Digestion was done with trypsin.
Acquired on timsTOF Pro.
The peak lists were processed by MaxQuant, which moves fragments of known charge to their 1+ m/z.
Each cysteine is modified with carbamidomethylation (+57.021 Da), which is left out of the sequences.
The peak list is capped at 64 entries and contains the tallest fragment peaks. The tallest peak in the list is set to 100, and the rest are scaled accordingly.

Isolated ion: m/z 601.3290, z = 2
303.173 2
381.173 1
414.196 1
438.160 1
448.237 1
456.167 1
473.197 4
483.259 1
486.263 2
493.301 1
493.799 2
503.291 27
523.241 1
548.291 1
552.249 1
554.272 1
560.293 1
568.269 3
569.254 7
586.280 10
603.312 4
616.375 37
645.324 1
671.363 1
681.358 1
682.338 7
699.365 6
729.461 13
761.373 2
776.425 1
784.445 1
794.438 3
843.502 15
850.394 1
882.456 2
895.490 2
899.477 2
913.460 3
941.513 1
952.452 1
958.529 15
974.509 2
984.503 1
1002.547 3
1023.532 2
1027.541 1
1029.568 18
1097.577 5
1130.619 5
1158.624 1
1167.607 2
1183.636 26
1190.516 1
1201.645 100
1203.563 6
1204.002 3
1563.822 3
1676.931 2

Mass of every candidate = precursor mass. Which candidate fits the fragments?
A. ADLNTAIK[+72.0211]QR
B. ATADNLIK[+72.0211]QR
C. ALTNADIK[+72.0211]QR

ATADNLIK[+72.0211]QR, listed as B. b and y ions with a match: 9 for A, 13 for B and 8 for C.

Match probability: 90%
Marked peaks: 303.173: y2, 503.291: y3, 616.375: y4, 729.461: y5, 843.502: y6, 958.529: y7, 1029.568: y8, 1130.619: y9, 473.197: b5, 586.280: b6, 699.365: b7, 899.477: b8, 1027.541: b9, 486.263: y3-NH3, 456.167: b5-NH3, 568.269: b6-H2O, 569.254: b6-NH3, 681.358: b7-H2O, 682.338: b7-NH3, 882.456: b8-NH3, 1201.645: parent, 414.196: internal-ADNL